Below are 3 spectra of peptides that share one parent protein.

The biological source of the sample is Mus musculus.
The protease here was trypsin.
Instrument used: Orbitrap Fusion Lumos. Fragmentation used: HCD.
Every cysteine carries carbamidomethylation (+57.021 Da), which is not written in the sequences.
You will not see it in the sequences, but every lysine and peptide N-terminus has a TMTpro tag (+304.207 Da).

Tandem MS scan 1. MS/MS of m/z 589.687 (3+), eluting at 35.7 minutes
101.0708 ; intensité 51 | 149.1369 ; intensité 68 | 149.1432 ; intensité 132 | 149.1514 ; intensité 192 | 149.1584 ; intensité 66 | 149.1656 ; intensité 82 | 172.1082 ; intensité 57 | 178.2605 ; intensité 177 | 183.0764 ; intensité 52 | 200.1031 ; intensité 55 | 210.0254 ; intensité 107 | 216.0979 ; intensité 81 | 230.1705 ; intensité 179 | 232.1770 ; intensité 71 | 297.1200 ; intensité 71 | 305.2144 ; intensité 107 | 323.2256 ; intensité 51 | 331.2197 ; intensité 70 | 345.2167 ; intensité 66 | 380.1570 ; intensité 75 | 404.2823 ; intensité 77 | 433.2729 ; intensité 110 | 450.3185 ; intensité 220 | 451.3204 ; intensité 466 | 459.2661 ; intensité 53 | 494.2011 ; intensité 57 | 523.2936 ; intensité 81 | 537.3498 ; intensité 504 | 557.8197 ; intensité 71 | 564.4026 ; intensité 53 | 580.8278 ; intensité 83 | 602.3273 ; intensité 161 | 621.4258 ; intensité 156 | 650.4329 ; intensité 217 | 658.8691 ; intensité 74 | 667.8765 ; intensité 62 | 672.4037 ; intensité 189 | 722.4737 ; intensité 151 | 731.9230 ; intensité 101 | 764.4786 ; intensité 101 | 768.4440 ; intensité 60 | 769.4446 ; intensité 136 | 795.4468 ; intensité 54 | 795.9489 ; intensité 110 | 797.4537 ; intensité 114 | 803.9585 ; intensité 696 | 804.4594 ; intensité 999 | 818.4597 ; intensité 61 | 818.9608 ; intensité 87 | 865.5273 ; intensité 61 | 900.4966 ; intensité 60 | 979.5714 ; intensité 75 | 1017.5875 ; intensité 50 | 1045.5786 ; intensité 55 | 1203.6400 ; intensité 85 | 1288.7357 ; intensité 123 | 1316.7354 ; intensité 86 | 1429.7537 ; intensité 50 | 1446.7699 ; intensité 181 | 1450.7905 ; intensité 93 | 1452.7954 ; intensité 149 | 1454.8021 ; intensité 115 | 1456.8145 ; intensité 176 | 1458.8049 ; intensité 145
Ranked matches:
1. VREPMQTGIK (0.99)
Assignments:
451.3204 → y_1
564.4026 → y_2
621.4258 → y_3
722.4737 → y_4
404.2823 → b_1
345.2167 → b_3++
459.2661 → b_5++
1045.5786 → b_6
523.2936 → b_6++
1203.6400 → b_8
602.3273 → b_8++
1316.7354 → b_9
658.8691 → b_9++
672.4037 → b_3-NH3
900.4966 → b_5-NH3
1017.5875 → a_6
1288.7357 → a_9
101.0708 → Q immonium
305.2144 → cleaved tag

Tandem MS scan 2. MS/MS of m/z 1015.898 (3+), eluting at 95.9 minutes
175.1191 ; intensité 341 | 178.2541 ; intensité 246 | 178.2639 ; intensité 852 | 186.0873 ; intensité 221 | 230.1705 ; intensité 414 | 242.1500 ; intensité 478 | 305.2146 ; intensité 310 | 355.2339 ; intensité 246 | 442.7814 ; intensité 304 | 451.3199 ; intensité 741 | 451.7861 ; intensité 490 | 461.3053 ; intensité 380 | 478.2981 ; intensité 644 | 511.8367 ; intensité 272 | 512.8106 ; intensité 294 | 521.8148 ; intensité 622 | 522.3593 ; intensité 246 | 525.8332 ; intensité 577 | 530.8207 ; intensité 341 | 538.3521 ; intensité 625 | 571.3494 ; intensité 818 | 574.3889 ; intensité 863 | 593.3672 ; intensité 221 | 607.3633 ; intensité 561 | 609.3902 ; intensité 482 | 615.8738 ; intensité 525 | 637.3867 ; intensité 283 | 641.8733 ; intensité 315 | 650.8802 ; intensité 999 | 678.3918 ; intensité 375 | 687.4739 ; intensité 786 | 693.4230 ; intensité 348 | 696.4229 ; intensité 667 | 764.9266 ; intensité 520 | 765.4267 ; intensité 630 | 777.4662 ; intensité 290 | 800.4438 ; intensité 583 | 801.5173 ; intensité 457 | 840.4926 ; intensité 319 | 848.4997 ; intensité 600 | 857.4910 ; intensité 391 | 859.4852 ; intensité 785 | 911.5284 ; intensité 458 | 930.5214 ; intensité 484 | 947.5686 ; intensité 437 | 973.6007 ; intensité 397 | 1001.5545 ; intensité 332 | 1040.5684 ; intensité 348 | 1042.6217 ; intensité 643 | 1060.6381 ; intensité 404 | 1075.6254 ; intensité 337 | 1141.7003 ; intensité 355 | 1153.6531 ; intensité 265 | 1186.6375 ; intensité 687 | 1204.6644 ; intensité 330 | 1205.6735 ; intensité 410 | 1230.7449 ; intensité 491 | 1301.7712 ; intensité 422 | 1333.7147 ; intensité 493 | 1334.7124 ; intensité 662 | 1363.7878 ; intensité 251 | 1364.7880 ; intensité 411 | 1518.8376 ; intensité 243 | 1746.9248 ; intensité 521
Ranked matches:
1. KQGQYSPMAIEEQVAVIYAGVR (0.99)
Assignments:
175.1191 → y_1
678.3918 → y_6
777.4662 → y_7
848.4997 → y_8
947.5686 → y_9
1075.6254 → y_10
1204.6644 → y_11
1333.7147 → y_12
525.8332 → b_4++
607.3633 → b_5++
650.8802 → b_6++
764.9266 → b_8++
800.4438 → b_9++
641.8733 → b_6-H2O++
305.2146 → cleaved tag
765.4267 → b_8++ isotope
1205.6735 → y_11 isotope
1334.7124 → y_12 isotope

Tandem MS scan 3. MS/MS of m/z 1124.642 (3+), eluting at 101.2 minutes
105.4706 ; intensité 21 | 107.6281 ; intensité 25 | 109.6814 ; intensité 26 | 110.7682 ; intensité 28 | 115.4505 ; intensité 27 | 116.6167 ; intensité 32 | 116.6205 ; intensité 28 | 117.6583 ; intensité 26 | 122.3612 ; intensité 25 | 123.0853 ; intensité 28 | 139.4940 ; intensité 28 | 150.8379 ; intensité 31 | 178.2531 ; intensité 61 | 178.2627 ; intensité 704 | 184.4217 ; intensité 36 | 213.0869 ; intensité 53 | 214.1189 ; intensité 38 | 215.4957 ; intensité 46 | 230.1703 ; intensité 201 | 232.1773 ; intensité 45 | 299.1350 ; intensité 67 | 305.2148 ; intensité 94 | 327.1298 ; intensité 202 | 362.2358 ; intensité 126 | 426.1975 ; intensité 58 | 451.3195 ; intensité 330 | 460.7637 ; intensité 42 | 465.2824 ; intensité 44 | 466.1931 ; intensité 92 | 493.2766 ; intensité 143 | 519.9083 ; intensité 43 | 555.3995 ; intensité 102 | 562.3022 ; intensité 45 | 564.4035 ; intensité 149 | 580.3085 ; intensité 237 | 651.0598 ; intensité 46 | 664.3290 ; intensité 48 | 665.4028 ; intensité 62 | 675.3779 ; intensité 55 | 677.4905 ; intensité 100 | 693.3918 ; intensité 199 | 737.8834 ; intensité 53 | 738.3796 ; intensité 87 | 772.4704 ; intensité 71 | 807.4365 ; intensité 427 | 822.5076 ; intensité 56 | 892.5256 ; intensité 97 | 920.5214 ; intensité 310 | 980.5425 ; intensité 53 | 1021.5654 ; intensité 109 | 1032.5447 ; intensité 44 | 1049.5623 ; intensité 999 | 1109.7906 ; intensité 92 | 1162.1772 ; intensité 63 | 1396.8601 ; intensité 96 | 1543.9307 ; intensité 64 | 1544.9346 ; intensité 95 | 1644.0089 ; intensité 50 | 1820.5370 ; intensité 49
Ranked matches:
1. GMSLNLEPDNVGVVVFGN(+0.98)DKLIK (0.95)
Assignments:
451.3195 → y_1
564.4035 → y_2
677.4905 → y_3
1109.7906 → y_4
555.3995 → y_4++
1396.8601 → y_7
1543.9307 → y_8
772.4704 → y_8++
1162.1772 → y_16++
362.2358 → b_1
493.2766 → b_2
580.3085 → b_3
693.3918 → b_4
807.4365 → b_5
920.5214 → b_6
1049.5623 → b_7
562.3022 → b_3-H2O
675.3779 → b_4-H2O
1032.5447 → b_7-NH3
465.2824 → a_2
892.5256 → a_6
1021.5654 → a_7
213.0869 → PD internal
214.1189 → NV internal
327.1298 → PDN internal
426.1975 → PDNV internal
305.2148 → cleaved tag
1544.9346 → y_8 isotope

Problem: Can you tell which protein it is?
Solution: ATP synthase F(1) complex subunit alpha, mitochondrial (Atp5f1a, Q03265).

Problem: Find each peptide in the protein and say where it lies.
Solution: GMSLNLEPDNVGVVVFGNDKLIK (104-126), VREPMQTGIK (185-194), KQGQYSPMAIEEQVAVIYAGVR (472-493).

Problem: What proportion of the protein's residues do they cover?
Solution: 10% (55 of 553 residues).